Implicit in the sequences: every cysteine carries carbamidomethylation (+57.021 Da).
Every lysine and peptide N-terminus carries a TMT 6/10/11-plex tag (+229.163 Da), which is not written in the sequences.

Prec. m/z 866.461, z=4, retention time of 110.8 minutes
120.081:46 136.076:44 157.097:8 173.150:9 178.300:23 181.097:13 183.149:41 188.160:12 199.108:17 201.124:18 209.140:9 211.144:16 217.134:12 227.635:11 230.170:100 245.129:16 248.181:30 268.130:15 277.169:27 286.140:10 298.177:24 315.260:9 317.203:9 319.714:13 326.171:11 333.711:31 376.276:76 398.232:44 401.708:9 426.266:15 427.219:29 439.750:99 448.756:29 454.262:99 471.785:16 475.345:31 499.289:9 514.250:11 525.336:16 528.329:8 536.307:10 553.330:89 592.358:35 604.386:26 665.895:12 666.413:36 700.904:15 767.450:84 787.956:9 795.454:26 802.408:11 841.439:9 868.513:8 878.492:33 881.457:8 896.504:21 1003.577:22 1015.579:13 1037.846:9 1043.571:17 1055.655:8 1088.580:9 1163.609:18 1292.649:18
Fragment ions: 120.081 (immonium F), 136.076 (immonium Y), 181.097 (internal PT-H2O), 183.149 (internal PI-CO), 199.108 (internal PT), 201.124 (internal IS), 211.144 (internal PI), 227.635 (b2(2+)), 230.170 (cleaved tag), 268.130 (internal SPT-H2O), 277.169 (b3(2+)), 286.140 (internal SPT), 298.177 (internal PIS), 317.203 (b1), 333.711 (b4(2+)), 376.276 (y1), 398.232 (b5(2+)), 426.266 (a2), 427.219 (internal PTID), 439.750 (b6-H2O(2+)), 448.756 (b6(2+)), 454.262 (b2), 475.345 (y2), 525.336 (a3), 553.330 (b3), 604.386 (y3), 666.413 (b4), 767.450 (y4), 795.454 (b5), 868.513 (a6), 878.492 (b6-H2O), 881.457 (y12(2+)), 896.504 (b6), 1003.577 (y6), 1015.579 (a7), 1043.571 (b7), 1163.609 (y7), 1292.649 (y8)
Best match: SHVLETFYPISPTIDLQECHVYEVK
How sure: confident
Modifications: only the fixed ones
Theoretical neutral mass: 3461.7947 Da
Bond coverage: 15 of 24
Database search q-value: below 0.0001
Measured neutral mass: 3461.815 Da
Residues the ladder does not order: Y8-T13, I14-Q17, H20-V21

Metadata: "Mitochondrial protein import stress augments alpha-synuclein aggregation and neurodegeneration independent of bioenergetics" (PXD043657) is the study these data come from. This sample is of Mus musculus origin. Sample conditions: material: spinal cord, Triton X-100 insoluble fraction; extract: 0.5% Triton X-100 insoluble fraction. The digest was prepared with trypsin. The measurements were made on Orbitrap Fusion Lumos.